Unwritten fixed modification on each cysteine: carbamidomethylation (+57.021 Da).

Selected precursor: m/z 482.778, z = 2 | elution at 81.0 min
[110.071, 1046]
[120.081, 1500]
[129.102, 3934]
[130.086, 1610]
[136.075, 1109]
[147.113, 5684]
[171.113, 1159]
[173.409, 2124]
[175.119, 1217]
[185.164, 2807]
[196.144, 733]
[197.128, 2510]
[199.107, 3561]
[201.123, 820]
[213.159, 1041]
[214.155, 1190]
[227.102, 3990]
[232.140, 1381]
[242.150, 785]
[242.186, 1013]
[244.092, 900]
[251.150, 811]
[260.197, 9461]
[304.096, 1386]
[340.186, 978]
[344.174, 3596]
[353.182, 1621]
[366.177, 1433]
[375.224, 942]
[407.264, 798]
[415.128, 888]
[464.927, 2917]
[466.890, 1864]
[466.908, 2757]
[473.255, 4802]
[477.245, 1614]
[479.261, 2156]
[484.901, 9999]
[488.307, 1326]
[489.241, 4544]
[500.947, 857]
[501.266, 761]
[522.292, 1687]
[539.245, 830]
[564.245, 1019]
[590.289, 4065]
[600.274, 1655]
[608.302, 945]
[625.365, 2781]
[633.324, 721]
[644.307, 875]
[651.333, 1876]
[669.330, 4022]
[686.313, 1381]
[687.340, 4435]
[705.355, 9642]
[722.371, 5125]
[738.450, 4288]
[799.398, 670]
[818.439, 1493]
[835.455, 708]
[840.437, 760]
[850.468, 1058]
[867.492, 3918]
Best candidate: PELHLDIK
Estimated probability: 99%
Molecular formula: C44H73N11O13
Theoretical neutral mass: 963.5389 Da
Explained intensity: 48%
Backbone bonds with an ion: 7 of 7
Protein's organism: Homo sapiens
Specificity: one end was not made by the enzyme
Marked peaks:
| m/z | ion |
|---|---|
| 110.071 | immonium H |
| 129.102 | y(1)-H2O |
| 130.086 | y(1)-NH3 |
| 147.113 | y(1) |
| 199.107 | a(2) |
| 227.102 | b(2) |
| 242.186 | y(2)-H2O |
| 251.150 | internal-LH |
| 260.197 | y(2) |
| 340.186 | b(3) |
| 344.174 | b(6)-H2O^2+ |
| 353.182 | b(6)^2+ |
| 366.177 | internal-HLD |
| 375.224 | y(3) |
| 477.245 | b(4) |
| 479.261 | internal-LHLD |
| 488.307 | y(4) |
| 625.365 | y(5) |
| 687.340 | b(6)-H2O |
| 705.355 | b(6) |
| 738.450 | y(6) |
| 818.439 | b(7) |
| 850.468 | y(7)-NH3 |
| 867.492 | y(7) |

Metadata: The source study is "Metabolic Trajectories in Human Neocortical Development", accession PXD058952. This sample is of Homo sapiens origin. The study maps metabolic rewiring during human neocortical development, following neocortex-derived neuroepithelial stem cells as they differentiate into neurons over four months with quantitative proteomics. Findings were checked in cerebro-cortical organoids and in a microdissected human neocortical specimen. The protein sample was treated with trypsin for digestion. MS instrument: Orbitrap Fusion | fragmentation: HCD.